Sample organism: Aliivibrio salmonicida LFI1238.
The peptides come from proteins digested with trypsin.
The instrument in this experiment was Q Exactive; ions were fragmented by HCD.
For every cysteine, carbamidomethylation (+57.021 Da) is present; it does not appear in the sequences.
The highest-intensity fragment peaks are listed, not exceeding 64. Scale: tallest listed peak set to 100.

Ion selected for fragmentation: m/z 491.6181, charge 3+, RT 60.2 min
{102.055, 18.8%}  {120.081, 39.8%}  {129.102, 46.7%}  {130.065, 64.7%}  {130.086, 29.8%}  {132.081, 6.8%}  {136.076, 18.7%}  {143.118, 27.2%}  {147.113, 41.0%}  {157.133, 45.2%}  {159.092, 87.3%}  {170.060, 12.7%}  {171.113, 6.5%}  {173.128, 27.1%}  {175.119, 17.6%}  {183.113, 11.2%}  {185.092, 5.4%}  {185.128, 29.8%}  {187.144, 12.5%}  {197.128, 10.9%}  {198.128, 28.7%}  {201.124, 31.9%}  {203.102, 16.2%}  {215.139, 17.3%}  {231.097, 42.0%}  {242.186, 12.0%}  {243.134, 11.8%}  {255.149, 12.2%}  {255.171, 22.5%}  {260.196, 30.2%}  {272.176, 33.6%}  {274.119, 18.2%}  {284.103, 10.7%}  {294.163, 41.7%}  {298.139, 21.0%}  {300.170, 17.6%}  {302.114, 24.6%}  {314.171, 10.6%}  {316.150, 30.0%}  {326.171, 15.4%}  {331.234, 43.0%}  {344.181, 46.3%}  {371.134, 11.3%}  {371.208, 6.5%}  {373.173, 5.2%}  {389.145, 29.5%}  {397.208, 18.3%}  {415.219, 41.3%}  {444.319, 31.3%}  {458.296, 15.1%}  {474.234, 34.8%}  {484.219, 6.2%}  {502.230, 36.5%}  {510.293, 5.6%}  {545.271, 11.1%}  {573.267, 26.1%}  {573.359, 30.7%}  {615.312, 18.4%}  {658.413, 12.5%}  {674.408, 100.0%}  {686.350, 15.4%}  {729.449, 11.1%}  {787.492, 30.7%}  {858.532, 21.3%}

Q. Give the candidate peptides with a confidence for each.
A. LSDWIAITELALK 99%

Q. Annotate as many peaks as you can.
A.
y1 147.113
y2 260.196
y3 331.234
y4 444.319
y5 573.359
y6 674.408
y7 787.492
y8 858.532
b2 201.124
b3 316.150
b4 502.230
b5 615.312
b6 686.350
y1-H2O 129.102
y1-NH3 130.086
y2-H2O 242.186
b2-H2O 183.113
b3-H2O 298.139
b4-H2O 484.219
a2 173.128
a4 474.234
internal ELA 314.171
internal ITE-H2O 326.171
internal ITE 344.181
internal SDW-H2O 371.134
internal WIA 371.208
internal SDW 389.145
internal AITE 415.219
imm(E) 102.055
imm(W) 159.092

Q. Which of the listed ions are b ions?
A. b2, b3, b4, b5 and b6.

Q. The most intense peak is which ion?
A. Ion: y6. m/z: 674.408. Corresponds to the last 6 residues (TELALK), charge 1+.